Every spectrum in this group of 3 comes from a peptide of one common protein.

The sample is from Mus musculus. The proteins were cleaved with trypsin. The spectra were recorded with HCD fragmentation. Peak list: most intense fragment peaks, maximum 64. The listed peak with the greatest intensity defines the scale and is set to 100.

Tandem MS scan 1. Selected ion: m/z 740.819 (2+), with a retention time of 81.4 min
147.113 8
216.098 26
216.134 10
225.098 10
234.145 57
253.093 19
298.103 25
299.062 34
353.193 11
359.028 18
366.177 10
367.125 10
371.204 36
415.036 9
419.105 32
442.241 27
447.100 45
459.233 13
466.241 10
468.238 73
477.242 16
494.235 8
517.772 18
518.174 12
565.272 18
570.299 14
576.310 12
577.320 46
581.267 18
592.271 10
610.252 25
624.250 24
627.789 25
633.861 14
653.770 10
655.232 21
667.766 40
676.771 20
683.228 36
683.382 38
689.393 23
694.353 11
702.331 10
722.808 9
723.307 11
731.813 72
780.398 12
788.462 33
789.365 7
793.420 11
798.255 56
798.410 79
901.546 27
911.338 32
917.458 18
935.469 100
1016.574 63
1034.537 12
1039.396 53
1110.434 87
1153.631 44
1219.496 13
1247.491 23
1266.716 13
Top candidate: [Gln->pyro-Glu]-QDAC[Methylthio]VHDLQAHSK
Certainty: 99%
Peak labels: y(1) = 147.113; y(2)-H2O = 216.134; int(HS) = 225.098; y(2) = 234.145; int(HD) = 253.093; b(3) = 298.103; y(3)-H2O = 353.193; int(HDL) = 366.177; y(3) = 371.204; a(4) = 419.105; y(4) = 442.241; b(4) = 447.100; y(8)-H2O^2 = 459.233; y(8)^2 = 468.238; int(HDLQ) = 494.235; y(9)^2 = 517.772; y(5) = 570.299; y(10)^2 = 592.271; b(11)^2 = 624.250; y(11)^2 = 627.789; a(6) = 655.232; b(12)^2 = 667.766; b(6) = 683.228; y(6) = 683.382; p-H2O^2 = 731.813; y(7)-H2O = 780.398; b(7) = 798.255; y(7) = 798.410; b(8) = 911.338; y(8)-H2O = 917.458; y(8) = 935.469; y(9) = 1034.537; b(9) = 1039.396; b(10) = 1110.434; a(11) = 1219.496; b(11) = 1247.491
Likely co-fragmented peptide: SQIHDIVLVGGSTR (2+), giving b(2) = 216.098; b(4) = 466.241; y(5) = 477.242; y(6) = 576.310; b(5) = 581.267; y(7) = 689.393; b(6) = 694.353; y(8) = 788.462; b(7) = 793.420; y(9) = 901.546; y(10) = 1016.574; y(11) = 1153.631; y(12) = 1266.716

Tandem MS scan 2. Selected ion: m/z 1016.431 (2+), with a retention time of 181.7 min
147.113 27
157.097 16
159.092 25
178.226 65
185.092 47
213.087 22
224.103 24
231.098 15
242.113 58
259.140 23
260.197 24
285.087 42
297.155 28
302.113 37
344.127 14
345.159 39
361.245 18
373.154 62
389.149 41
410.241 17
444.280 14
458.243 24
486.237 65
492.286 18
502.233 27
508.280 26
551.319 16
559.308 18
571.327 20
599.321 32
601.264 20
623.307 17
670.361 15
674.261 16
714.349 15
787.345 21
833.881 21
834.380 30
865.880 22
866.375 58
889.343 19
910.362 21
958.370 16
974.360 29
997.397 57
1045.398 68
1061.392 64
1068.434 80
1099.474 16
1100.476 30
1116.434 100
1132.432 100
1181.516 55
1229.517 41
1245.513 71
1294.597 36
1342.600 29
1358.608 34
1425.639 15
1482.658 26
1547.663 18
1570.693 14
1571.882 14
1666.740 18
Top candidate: WDPSGMLLASC[Methylthio]SDDM[Oxidation]TLK
Certainty: 99%
Peak labels: y(1) = 147.113; imm(W) = 159.092; int(PSG-H2O) = 224.103; int(PSG) = 242.113; y(2) = 260.197; b(2) = 302.113; y(3) = 361.245; int(PSGM) = 373.154; y(4)-CH4SO = 444.280; int(PSGML) = 486.237; y(4) = 508.280; y(5)-CH4SO = 559.308; int(PSGMLL) = 599.321; y(5) = 623.307; b(6) = 674.261; b(7) = 787.345; y(16)-CH4SO^2 = 833.881; y(16)-CH4SO^2+i = 834.380; y(16)^2 = 865.880; y(8)-CH4SO = 910.362; y(8) = 974.360; y(9)-CH4SO = 997.397; y(9) = 1061.392; y(10)-CH4SO = 1068.434; y(10) = 1132.432; y(11)-CH4SO = 1181.516; y(11) = 1245.513; y(12)-CH4SO = 1294.597; y(12) = 1358.608; y(13)-CH4SO = 1425.639; y(14)-CH4SO = 1482.658; y(16)-CH4SO = 1666.740

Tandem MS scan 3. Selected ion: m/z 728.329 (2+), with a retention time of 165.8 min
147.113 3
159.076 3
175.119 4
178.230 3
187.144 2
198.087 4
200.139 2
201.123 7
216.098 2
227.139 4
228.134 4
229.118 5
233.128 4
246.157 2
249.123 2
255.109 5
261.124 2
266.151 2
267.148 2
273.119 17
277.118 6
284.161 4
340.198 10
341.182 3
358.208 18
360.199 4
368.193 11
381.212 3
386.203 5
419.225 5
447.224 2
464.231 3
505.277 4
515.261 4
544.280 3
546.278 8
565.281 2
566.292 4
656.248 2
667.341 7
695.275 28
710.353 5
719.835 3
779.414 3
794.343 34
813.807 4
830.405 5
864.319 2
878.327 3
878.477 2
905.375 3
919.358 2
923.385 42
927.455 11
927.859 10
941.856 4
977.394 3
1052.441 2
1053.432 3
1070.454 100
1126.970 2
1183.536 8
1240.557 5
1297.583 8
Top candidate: GTGGIFEVC[Methylthio]WNAR
Certainty: 99%
Peak labels: b(2) = 159.076; y(1) = 175.119; b(3)-H2O = 198.087; int(EV-CO) = 201.123; b(3) = 216.098; int(GGI) = 228.134; int(EV) = 229.118; y(2) = 246.157; int(FE-CO) = 249.123; b(4)-H2O = 255.109; b(4) = 273.119; int(FE) = 277.118; a(5) = 358.208; y(3) = 360.199; b(5)-H2O = 368.193; b(5) = 386.203; int(GIFE) = 447.224; b(6)-H2O = 515.261; y(4) = 546.278; y(5) = 695.275; y(6) = 794.343; y(7)-H2O = 905.375; y(7) = 923.385; y(8)-H2O = 1052.441; y(8)-NH3 = 1053.432; y(8) = 1070.454; y(9) = 1183.536; y(10) = 1240.557; y(11) = 1297.583

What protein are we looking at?
F-box-like/WD repeat-containing protein TBL1X (Tbl1x, Q9QXE7).

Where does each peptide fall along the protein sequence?
WDPSGMLLASCSDDMTLK (370-387), QDACVHDLQAHSK (393-405), GTGGIFEVCWNAR (495-507).

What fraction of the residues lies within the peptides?
The peptides include 44 of the 527 residues of the protein (8%).